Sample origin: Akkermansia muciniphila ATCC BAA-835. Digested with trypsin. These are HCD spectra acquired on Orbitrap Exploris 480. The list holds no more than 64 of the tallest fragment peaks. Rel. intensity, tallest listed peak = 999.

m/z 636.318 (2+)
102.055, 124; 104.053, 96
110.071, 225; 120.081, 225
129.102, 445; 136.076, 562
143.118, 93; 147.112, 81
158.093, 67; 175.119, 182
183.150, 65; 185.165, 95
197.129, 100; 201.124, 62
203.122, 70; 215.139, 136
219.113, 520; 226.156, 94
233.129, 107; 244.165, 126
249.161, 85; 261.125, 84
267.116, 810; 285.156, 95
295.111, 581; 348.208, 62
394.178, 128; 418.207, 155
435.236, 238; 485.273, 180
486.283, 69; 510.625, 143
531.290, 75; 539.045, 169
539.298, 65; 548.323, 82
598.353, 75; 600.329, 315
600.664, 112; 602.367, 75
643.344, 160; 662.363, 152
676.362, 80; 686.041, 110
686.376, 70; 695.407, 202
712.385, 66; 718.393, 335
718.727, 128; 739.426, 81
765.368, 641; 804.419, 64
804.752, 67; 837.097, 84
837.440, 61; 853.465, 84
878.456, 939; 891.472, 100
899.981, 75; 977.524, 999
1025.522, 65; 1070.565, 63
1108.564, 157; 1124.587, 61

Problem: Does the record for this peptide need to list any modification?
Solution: No, there is none to report.

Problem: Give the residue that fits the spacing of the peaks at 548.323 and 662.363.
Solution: The gap is 114.040, which matches asparagine (N), residue mass 114.043.

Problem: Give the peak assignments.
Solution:
ion	m/z
y8	977.524
y7	878.456
a2	267.116
y6	765.368
b2	295.111
imm Y	136.076
y3	435.236
y1	175.119
y9	1108.564
y3-NH3	418.207
y5	662.363
b3	394.178
internal PY-CO	233.129
imm M	104.053
internal PY	261.125
y4	548.323
y4-NH3	531.290
y1-NH3	158.093

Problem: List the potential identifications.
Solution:
1. YMVLCNLPYR [near certain]

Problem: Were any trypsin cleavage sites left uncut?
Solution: Zero.

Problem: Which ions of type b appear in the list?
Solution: b2 and b3.

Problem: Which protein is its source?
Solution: LicD family protein (Amuc_1746, B2UMK8), residues 9 to 18.

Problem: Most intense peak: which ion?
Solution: m/z 977.524 is labelled y8, which refers to the last 8 residues (VLCNLPYR), charge 1+.